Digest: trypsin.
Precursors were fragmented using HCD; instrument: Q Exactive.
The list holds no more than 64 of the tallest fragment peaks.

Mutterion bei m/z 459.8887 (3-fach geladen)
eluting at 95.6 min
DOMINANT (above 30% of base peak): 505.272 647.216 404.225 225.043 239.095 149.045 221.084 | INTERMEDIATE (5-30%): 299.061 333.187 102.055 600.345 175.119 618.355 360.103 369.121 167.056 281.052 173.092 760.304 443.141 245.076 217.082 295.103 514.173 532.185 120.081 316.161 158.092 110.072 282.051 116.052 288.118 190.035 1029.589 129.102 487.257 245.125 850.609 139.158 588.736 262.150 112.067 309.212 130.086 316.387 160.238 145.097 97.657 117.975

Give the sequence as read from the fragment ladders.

The precursor sits at m/z 459.8887 with charge 3+, so the neutral mass is 1376.644 Da.

With water plus a proton (19.018) as the starting point, the y ladder from the C-terminus reads:
y1 175.119: +156.101 = R
y2 262.150: +87.031 = S
y3 333.187: +71.037 = A
y4 404.225: +71.038 = A
y5 505.272: +101.047 = T
y6 618.355: +113.083 = L/I
Intact peptide (MH+) less the final y ion: 759.30 = a stretch of undetermined residues

Series: b; read from: N-terminus; start: a proton (1.007):
b2 245.076: +244.069 = a gap that fits D + E, or M(+15.99) + P (order open)
b3 360.103: +115.027 = D
b5 532.185: +172.082 = a gap that fits A + T (order open)
b6 647.216: +115.031 = D
b7 760.304: +113.088 = L/I

That gives [244.069 Da]D[172.082 Da]DLLTAASR; these steps do not settle the rest. L is written for L/I.

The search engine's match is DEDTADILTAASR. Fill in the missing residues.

The gap of 244.069 is DE, calculated 244.070.
The gap of 172.082 is TA, calculated 172.085.
Total: 1376.642 Da calculated, 1376.644 Da from the precursor.

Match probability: 99%
Matched peaks: immonium E at 102.06, int TA-CO at 145.10, y1-NH3 at 158.09, int TA at 173.09, y1 at 175.12, a2 at 217.08, b2 at 245.08, y2-NH3 at 245.13, y2 at 262.15, int DTA at 288.12, y3-NH3 at 316.16, y3 at 333.19, b3 at 360.10, y4 at 404.23, b4-H2O at 443.14, y5-H2O at 487.26, y5 at 505.27, b5-H2O at 514.17, b5 at 532.19, y6-H2O at 600.35, y6 at 618.36, b6 at 647.22, b7 at 760.30